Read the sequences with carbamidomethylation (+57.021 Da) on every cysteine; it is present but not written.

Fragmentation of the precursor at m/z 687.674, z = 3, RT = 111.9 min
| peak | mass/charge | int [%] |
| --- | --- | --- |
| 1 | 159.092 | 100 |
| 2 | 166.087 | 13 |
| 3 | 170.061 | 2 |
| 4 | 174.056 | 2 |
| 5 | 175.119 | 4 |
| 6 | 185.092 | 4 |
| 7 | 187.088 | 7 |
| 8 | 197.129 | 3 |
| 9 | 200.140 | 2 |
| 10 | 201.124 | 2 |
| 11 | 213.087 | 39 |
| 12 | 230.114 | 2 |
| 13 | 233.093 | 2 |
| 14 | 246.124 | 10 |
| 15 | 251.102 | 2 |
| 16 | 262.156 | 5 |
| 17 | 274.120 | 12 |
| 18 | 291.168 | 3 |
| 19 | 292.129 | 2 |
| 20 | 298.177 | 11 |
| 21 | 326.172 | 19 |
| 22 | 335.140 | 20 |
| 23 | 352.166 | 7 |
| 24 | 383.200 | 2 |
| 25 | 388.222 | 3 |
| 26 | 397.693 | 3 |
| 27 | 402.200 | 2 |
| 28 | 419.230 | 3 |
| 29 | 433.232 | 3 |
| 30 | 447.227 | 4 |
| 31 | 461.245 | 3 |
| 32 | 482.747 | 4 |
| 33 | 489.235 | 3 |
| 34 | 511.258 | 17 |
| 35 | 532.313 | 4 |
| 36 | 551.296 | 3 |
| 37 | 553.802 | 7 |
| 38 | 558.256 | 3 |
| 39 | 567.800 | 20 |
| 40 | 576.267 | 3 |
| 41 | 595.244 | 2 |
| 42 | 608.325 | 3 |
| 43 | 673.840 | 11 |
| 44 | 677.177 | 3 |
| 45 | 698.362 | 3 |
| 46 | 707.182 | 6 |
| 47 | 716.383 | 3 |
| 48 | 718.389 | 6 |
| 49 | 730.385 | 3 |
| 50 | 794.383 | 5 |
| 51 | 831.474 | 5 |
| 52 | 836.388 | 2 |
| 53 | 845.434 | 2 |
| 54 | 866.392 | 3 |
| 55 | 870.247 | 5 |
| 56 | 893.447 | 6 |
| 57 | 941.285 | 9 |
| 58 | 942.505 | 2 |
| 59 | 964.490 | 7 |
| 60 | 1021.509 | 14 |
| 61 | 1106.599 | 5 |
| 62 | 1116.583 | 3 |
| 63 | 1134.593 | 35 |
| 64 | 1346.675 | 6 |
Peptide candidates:
- KAVGHDGEVAGLPDIYSWF | near certain, 99%
Monoisotopic mass: 2060.0003 Da | Explained intensity: 70% | Measured neutral mass: 2060.000 Da | Residues the ladder does not order: K1-A2, V3-E8, P13-D14, Y16-S17
What each peak is:
mz,ion
166.087,y1+ +F
352.166,y2+ +W
200.140,b2+ +KA
794.383,b8+
397.693,b8++
893.447,b9+ +V
447.227,b9++
964.490,b10+ +A
482.747,b10++
1021.509,b11+ +G
511.258,b11++
1134.593,b12+ +L
567.800,b12++
1346.675,b14+ +PD
673.840,b14++
730.385,b15++ +I
1116.583,b12-H2O+
1106.599,a12+
185.092,int PD-CO
213.087,int PD
233.093,int YS-H2O
246.124,int SW-CO
251.102,int YS
274.120,int SW
326.172,int LPD
489.235,int PDIY
576.267,int PDIYS
159.092,imm W

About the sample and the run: This one is from Bombyx mori. The sample: material: whole animal; time: egg, freshly laid (white); stage: egg. Peptides were generated by digestion with trypsin. Recorded with HCD fragmentation (instrument: Orbitrap Exploris 480).